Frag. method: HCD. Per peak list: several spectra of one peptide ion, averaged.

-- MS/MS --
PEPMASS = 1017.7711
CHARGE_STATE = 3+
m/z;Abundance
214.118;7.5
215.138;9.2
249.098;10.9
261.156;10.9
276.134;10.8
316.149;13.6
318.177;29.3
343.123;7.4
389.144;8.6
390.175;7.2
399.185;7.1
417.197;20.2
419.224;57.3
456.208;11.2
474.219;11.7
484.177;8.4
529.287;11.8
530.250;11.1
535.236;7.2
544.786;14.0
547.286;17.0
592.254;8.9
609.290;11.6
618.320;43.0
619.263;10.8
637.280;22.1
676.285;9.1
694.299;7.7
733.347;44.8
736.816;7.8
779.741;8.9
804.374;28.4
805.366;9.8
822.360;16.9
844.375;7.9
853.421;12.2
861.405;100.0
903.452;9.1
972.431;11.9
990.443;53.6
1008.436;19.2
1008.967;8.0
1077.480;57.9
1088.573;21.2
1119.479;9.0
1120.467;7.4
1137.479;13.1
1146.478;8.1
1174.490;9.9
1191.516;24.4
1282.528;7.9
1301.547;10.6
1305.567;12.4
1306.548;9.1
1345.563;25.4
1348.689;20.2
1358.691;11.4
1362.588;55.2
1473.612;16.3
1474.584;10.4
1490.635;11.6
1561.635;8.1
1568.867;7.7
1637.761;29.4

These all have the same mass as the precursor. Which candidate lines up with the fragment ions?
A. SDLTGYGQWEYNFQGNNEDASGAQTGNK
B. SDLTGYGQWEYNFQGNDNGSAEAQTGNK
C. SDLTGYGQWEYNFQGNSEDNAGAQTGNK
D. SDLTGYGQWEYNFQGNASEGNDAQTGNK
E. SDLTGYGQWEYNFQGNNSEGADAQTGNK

(E)
Count the b and y ions that match: 20 for A, 19 for B, 19 for C, 21 for D and 23 for E.

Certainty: very high, 99%
Marked peaks: 215.138 int(LT), 261.156 y2, 276.134 int(FQ), 316.149 b3, 318.177 y3, 390.175 int(NFQ), 399.185 b4-H2O, 417.197 b4, 419.224 y4, 456.208 b5-H2O, 474.219 b5, 530.250 y5-NH3, 535.236 int(YGQW), 547.286 y5, 609.290 a6, 618.320 y6, 619.263 b6-H2O, 637.280 b6, 676.285 b7-H2O, 694.299 b7, 733.347 y7, 736.816 y15-H2O++, 804.374 y8, 805.366 y8 M+1, 822.360 b8, 844.375 y9-NH3, 861.405 y9, 972.431 y10-H2O, 990.443 y10, 1008.436 b9, 1077.480 y11, 1119.479 b10-H2O, 1120.467 b10-NH3, 1137.479 b10, 1174.490 y12-NH3, 1191.516 y12, 1282.528 b11-H2O, 1305.567 y13, 1345.563 y14-NH3, 1362.588 y14, 1473.612 y15-NH3, 1490.635 y15, 1561.635 b13